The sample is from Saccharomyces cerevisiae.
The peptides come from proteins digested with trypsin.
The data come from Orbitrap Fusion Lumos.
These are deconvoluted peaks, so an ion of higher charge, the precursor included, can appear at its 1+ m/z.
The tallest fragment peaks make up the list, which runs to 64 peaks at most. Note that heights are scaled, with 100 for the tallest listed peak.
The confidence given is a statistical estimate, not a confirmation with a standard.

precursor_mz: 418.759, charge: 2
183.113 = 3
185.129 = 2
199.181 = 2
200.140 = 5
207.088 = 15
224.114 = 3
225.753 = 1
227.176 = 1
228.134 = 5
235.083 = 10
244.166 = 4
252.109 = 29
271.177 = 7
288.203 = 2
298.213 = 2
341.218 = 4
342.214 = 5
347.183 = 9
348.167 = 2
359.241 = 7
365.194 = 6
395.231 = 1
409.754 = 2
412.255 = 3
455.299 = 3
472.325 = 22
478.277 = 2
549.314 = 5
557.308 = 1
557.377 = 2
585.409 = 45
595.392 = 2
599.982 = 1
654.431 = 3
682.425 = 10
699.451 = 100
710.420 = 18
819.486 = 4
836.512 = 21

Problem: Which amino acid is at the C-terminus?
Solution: Arginine, written R.

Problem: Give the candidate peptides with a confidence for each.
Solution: HNILALR
How sure: near certain

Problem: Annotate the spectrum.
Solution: {"LA internal": 185.129, "IL-CO internal": 199.181, "NI-CO internal": 200.140, "a2": 224.114, "IL internal": 227.176, "NI internal": 228.134, "b2-NH3": 235.083, "b2": 252.109, "y2-NH3": 271.177, "y2": 288.203, "ILA internal": 298.213, "NIL internal": 341.218, "y3-NH3": 342.214, "b3-H2O": 347.183, "b3-NH3": 348.167, "y3": 359.241, "b3": 365.194, "precursor-H2O++": 409.754, "NILA internal": 412.255, "y4-NH3": 455.299, "y4": 472.325, "b4": 478.277, "b5": 549.314, "y5": 585.409, "y6-NH3": 682.425, "y6": 699.451, "precursor": 836.512}

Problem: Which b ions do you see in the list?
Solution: b2, b3, b4 and b5.

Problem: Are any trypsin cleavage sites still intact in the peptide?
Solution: No, none.

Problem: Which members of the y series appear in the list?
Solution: y2, y3, y4, y5 and y6.